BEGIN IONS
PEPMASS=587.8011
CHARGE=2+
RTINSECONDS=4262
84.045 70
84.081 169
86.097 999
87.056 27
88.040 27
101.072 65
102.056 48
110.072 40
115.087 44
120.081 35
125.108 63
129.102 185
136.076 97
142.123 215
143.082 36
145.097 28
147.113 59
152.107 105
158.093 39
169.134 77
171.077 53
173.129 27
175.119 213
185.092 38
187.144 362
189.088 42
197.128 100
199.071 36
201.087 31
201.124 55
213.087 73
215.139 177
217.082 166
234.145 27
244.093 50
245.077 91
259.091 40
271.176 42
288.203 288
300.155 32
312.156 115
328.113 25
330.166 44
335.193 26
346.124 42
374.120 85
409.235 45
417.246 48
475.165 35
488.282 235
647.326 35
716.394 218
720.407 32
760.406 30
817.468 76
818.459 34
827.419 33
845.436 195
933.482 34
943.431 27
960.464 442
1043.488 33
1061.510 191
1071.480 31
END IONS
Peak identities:
- y1 +R, 175.12
- y2 +L, 288.20
- y3 +E, 417.25
- y4 +A, 488.28
- y6 +EV, 716.39
- y7 +E, 845.44
- y8 +D, 960.46
- y9 +T, 1061.51
- b2 +LT, 215.14
- b3 +D, 330.17
- y1-NH3, 158.09
- y2-NH3, 271.18
- y7-H2O, 827.42
- y8-NH3, 943.43
- b2-H2O, 197.13
- b3-H2O, 312.16
- a2, 187.14
- internal TD-CO, 189.09
- internal TD-H2O, 199.07
- internal AE, 201.09
- internal TD, 217.08
- internal DE, 245.08
- internal EE, 259.09
- internal EVA, 300.16
- internal TDE-H2O, 328.11
- internal TDE, 346.12
- internal DEE, 374.12
- internal TDEE, 475.17
- immonium E-H2O, 84.05
- immonium L/I, 86.10
- immonium D, 88.04
- immonium E, 102.06
ID: LTDEEVAELR (almost certain, 99%)
Chemical formula: C49H83N13O20
Precursor mass error: -0.1 ppm
Matched intensity: 70%
Neutral mass: 1173.588 Da
Order not fixed by the main ion series: E5-V6

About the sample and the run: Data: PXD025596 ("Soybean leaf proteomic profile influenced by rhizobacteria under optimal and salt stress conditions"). Taxon: Glycine max. Experimental condition: material: leaf; setting: growth chamber, vermiculite; time: 28 days after planting. Cleaved with trypsin. The instrument was Q Exactive HF.